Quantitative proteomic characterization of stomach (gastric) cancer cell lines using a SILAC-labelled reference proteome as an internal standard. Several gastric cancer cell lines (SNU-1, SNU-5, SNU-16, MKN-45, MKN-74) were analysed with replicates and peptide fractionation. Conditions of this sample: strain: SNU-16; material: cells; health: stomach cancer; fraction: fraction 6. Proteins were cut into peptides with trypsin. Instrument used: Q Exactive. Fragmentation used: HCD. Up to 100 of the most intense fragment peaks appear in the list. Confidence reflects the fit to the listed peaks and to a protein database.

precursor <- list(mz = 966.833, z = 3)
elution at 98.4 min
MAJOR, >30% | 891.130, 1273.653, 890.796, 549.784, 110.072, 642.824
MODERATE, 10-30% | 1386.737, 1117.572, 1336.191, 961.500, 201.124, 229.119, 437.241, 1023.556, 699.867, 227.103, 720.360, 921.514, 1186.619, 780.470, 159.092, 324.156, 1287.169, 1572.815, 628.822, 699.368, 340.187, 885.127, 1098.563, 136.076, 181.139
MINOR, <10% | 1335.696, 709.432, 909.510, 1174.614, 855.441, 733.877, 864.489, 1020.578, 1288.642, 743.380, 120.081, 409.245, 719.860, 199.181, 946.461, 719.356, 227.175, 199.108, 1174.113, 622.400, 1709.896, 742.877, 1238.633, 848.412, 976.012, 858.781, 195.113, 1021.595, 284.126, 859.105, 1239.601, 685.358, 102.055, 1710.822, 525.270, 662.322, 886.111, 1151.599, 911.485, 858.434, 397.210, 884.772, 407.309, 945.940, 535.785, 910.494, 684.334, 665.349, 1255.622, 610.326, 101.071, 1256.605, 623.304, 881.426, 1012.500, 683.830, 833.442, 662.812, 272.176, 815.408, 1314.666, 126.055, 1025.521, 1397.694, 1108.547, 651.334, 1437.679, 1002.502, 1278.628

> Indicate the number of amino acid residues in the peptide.
Length: 25 residues.

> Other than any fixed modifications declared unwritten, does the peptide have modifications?
Yes, this peptide carries a heavy SILAC label on R25.

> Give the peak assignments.
101.071 is Imm-Q | 102.055 is Imm-E | 110.072 is Imm-H | 136.076 is Imm-Y | 159.092 is Imm-W | 181.139 is y1 | 201.124 is a2 | 229.119 is b2 | 284.126 is internal PAD | 324.156 is internal EPP | 340.187 is internal PEL | 397.210 is internal LPAD | 407.309 is y3 | 437.241 is internal PPEL | 525.270 is internal PADLQ | 622.400 is y5 | 623.304 is internal PELPAD | 628.822 is y11-NH3^2 | 665.349 is b6 | 685.358 is y12-NH3^2 | 709.432 is y6 | 780.470 is y7 | 833.442 is b8 | 855.441 is y14^2 | 890.796 is y23^3 | 891.130 is y23^3 isotope | 909.510 is y8 | 976.012 is y16^2 | 1023.556 is y9 | 1117.572 is y19^2 | 1174.113 is y20^2 | 1174.614 is y20^2 isotope | 1186.619 is y10 | 1238.633 is y21^2 | 1273.653 is y11 | 1287.169 is y22^2 | 1335.696 is y23^2 | 1336.191 is y23^2 isotope | 1386.737 is y12 | 1572.815 is y13

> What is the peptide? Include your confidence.
  VEPPELPADLQHWISYNEASSQLLR[+6.0201]: 0.99